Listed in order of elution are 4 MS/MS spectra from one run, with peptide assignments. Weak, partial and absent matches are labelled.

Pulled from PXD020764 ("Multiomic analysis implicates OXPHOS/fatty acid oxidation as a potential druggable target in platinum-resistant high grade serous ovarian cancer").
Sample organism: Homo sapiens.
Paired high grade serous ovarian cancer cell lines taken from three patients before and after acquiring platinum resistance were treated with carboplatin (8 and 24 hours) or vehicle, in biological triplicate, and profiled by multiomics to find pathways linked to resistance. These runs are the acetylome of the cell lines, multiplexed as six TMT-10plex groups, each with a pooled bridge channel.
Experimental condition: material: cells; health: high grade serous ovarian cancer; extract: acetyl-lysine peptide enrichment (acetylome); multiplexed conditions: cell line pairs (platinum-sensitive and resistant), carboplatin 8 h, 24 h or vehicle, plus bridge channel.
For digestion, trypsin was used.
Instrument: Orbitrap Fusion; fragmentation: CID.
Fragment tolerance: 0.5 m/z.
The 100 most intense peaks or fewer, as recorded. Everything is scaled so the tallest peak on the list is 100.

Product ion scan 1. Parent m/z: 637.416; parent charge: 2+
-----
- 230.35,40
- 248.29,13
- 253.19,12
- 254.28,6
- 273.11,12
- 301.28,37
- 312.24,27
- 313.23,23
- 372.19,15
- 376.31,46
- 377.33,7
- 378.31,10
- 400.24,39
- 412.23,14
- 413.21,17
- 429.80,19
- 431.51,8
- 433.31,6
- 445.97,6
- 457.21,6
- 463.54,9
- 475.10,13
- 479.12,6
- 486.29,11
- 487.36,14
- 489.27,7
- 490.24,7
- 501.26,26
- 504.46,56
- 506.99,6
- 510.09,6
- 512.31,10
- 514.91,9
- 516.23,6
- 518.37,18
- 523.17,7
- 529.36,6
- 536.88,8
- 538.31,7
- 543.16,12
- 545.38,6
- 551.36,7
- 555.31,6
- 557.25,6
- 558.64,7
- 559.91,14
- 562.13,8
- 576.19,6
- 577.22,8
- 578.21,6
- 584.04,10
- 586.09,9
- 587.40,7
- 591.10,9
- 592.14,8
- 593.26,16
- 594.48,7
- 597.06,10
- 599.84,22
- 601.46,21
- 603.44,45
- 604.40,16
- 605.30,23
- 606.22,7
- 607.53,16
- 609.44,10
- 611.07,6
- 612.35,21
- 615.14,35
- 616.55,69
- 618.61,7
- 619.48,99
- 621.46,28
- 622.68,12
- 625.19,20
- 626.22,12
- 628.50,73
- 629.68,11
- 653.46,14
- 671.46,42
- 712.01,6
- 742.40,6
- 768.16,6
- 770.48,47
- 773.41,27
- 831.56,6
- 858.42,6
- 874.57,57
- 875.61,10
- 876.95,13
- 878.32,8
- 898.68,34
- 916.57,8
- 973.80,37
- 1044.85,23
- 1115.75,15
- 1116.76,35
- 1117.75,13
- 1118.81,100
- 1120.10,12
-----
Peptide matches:
#1 (+229.16)-AVTK(+42.01)VQK(+229.16) (probable, 85%)
#2 something else (outside chance, 15%)
Annotated peaks:
a1	273.11
b1	301.28
a2	372.19
y1	376.31
y1 isotope	377.33
b2	400.24
y2-H2O	486.29
y2-NH3 or y6^2	487.36
b3	501.26
y2	504.46
y3	603.44
y3 isotope	604.40
precursor-H2O^2	628.50
b4-H2O	653.46
b4	671.46
b5	770.48
y4	773.41
y5	874.57
y5 isotope	875.61
b6	898.68
y6	973.80

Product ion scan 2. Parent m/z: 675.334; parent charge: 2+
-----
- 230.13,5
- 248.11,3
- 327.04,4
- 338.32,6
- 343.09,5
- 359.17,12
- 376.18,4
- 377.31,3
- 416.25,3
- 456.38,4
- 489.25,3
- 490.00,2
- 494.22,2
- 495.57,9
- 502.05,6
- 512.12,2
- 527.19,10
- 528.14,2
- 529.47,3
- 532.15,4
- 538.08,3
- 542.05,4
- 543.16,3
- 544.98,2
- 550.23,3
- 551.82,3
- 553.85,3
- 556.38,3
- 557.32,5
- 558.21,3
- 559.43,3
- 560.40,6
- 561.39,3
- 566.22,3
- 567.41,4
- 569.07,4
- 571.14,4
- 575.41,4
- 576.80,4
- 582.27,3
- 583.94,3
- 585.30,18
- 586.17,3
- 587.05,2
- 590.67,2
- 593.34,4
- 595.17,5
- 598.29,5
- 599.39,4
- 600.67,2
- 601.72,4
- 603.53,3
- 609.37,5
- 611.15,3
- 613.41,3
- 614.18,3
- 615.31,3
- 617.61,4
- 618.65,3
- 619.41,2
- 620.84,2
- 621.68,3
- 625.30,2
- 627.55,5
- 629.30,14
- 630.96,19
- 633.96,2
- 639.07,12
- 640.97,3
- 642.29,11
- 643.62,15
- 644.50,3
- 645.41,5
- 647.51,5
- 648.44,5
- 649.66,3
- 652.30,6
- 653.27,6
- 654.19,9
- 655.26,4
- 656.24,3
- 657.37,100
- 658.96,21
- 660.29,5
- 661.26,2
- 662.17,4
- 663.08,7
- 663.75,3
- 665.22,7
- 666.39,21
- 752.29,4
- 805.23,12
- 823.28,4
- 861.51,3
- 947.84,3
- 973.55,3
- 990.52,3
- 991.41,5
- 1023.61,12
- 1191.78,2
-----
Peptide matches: no peptide assigned

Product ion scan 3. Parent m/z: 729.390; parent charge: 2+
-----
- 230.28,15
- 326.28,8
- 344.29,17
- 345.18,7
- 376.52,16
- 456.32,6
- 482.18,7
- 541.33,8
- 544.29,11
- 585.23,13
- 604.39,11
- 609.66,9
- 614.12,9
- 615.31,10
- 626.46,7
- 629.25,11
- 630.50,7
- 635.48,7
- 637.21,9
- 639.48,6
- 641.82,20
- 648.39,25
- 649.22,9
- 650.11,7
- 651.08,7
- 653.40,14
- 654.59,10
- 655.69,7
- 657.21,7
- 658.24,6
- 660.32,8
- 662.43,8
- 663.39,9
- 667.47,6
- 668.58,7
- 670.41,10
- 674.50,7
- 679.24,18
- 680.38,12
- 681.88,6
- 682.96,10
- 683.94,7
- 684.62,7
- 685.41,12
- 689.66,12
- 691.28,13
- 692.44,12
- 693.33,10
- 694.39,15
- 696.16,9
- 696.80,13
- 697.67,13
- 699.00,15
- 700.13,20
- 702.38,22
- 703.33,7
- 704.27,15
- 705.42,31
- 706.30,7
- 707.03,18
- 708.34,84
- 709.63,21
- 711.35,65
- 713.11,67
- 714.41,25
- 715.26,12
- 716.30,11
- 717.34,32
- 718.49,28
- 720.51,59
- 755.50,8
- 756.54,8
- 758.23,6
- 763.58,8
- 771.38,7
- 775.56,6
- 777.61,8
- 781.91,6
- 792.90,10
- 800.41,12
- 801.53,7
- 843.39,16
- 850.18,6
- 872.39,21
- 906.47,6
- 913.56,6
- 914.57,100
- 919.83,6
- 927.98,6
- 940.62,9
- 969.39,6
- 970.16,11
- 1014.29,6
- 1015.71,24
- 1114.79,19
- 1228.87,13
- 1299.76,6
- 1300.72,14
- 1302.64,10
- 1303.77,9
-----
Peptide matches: unidentified

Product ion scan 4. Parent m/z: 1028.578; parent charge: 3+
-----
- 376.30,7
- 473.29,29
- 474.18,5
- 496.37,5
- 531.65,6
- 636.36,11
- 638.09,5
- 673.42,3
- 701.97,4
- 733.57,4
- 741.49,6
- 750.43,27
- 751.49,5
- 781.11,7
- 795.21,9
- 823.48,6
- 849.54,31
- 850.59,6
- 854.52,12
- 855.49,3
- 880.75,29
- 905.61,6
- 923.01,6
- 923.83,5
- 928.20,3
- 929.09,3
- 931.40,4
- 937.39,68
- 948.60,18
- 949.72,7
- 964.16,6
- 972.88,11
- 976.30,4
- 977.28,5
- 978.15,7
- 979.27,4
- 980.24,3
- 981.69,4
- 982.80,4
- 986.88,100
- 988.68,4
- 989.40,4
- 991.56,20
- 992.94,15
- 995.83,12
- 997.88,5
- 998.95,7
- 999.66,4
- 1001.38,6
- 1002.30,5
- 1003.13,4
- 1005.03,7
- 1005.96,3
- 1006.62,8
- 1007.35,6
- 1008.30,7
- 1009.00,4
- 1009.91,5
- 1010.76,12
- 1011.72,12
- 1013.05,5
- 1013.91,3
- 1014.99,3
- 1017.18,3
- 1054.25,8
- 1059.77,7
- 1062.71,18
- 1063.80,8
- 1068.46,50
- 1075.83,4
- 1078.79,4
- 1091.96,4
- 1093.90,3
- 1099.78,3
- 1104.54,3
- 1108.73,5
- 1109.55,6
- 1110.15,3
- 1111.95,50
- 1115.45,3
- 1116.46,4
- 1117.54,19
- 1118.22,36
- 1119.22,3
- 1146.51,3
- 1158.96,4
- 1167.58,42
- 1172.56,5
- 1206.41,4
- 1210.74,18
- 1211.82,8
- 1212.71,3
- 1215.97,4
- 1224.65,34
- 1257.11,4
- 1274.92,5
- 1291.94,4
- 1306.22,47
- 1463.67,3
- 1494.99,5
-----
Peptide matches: no reliable match